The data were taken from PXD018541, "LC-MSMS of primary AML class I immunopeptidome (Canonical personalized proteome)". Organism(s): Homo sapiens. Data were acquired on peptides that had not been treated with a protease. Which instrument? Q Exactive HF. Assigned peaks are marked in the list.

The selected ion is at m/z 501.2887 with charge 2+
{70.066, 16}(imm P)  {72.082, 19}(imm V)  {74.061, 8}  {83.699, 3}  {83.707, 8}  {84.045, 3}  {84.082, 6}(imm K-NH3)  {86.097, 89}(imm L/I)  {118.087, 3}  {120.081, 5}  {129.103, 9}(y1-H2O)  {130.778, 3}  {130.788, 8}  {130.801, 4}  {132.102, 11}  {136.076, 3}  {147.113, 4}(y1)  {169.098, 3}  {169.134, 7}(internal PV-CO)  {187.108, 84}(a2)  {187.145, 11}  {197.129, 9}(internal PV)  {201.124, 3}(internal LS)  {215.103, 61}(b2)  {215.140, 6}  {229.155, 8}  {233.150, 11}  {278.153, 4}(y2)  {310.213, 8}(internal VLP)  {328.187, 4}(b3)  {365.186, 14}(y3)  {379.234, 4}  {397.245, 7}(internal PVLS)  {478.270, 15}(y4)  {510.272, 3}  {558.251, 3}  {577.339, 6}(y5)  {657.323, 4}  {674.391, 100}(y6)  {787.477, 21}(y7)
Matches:
- DVLPVLSMK, 0.99
Mods: none
Formula: C45H80N10O13S
Monoisotopic mass: 1000.5627 Da
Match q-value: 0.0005
Source protein: Protein AAR2 homolog (AAR2, Q9Y312)
Order not fixed by the main ion series: D1-V2